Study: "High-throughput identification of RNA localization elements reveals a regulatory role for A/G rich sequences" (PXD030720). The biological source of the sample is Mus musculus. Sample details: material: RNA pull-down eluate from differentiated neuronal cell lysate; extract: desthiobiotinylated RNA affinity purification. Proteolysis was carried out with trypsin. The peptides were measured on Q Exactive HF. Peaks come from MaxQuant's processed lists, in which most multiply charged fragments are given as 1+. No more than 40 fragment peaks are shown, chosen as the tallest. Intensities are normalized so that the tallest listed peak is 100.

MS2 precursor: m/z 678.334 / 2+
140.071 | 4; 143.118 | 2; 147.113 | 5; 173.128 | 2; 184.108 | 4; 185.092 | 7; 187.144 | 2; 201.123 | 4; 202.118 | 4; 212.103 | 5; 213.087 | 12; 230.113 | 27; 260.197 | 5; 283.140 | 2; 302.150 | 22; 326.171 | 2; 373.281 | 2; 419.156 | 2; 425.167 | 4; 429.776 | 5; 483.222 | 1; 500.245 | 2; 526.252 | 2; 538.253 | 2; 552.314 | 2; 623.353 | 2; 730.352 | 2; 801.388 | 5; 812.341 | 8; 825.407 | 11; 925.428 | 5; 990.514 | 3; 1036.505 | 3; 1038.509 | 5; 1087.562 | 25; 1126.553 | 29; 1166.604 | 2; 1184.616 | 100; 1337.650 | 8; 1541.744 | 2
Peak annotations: 202.118 -> a2+, 212.103 -> b2-H2O+, 213.087 -> b2-NH3+, 230.113 -> b2+, 302.150 -> y2+, 326.171 -> internal PDL, 425.167 -> b4-NH3+, 526.252 -> internal PDLAE, 538.253 -> b5-NH3+, 730.352 -> y6+, 801.388 -> y7+, 1036.505 -> b10-H2O+, 1126.553 -> y10+
Top hit: QTPDLAENGKPW 0.90
Bonds covered: 4 of 11
Protein: Myb-binding protein 1A (Mybbp1a, Q7TPV4)
Position in protein: 528-539
Species: Mus musculus